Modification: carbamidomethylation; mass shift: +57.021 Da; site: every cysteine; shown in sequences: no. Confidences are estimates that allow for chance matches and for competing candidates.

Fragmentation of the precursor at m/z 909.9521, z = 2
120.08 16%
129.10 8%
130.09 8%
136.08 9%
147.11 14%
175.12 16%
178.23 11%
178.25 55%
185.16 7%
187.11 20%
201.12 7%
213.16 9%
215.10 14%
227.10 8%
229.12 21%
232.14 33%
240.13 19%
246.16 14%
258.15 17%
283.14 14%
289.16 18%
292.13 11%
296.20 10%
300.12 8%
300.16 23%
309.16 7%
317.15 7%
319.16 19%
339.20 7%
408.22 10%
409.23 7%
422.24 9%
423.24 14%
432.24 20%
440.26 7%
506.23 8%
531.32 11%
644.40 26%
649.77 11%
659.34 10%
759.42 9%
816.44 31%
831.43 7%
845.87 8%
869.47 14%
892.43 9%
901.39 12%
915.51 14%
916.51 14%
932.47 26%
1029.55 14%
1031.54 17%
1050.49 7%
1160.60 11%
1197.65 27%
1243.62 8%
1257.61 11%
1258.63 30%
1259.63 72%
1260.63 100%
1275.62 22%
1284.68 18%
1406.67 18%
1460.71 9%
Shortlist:
- VEALMDEVTTAVQADAR (almost certain, 99%)
PTMs: none; Elemental formula: C75H127N21O29S; Precursor error: +3.7 ppm; Cleavages seen: 12 of 16; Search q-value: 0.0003; Precursor neutral mass: 1817.890 Da
Ions assigned:
y1 175.12
y2 246.16
y6 659.34
y8 831.43
y9 932.47
y10 1031.54
y11 1160.60
y12 1275.62
y13 1406.67
b2 229.12
b3 300.16
b12 1259.63
y12-H2O 1257.61
a2 201.12
b12 iso1 1260.63

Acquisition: The material is from Moorella thermoacetica ATCC 39073. Sample conditions: strain: ATCC 39073. Proteins were proteolysed with trypsin. The measurements used Orbitrap Fusion Lumos as the mass spectrometer and HCD for fragmentation.